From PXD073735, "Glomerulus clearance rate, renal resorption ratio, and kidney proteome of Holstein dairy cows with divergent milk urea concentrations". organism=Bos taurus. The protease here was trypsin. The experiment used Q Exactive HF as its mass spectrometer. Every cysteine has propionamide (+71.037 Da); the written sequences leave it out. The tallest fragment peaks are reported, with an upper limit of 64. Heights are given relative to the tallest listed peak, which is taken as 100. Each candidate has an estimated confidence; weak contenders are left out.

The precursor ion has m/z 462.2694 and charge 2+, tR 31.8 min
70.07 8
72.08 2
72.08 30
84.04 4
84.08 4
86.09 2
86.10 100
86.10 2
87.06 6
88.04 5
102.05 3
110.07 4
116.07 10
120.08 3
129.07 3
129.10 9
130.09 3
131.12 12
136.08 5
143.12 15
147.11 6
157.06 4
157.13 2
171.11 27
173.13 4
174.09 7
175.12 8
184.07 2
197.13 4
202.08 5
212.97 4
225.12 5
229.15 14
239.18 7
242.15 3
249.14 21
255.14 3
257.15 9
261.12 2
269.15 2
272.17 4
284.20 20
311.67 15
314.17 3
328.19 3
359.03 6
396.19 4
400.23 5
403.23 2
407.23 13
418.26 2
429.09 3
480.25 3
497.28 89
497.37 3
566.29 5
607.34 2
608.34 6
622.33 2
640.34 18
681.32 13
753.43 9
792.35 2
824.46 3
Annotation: 175.12: y1 +R, 272.17: y2 +P, 400.23: y4 +GA, 497.28: y5 +P, 249.14: y5++, 640.34: y6 +E[Methyl], 753.43: y7 +I, 824.46: y8 +A, 171.11: b2 +VA, 284.20: b3 +I, 255.14: y2-NH3, 622.33: y6-H2O, 311.67: y6-H2O++, 143.12: a2, 129.07: internal GA, 229.15: internal IE[Methyl]-CO, 257.15: internal IE[Methyl], 328.19: internal AIE[Methyl], 70.07: imm. P, 72.08: imm. V, 86.10: imm. L/I
Call: VAIE[Methyl]PGAPR [good]
Mods: methylation on E4 | Monoisotopic mass: 922.5236 Da | Mass error: +0.7 ppm | Explained intensity: 67% | Bond coverage: 7 of 8 | Taxon: Bos taurus | Precursor neutral mass: 922.524 Da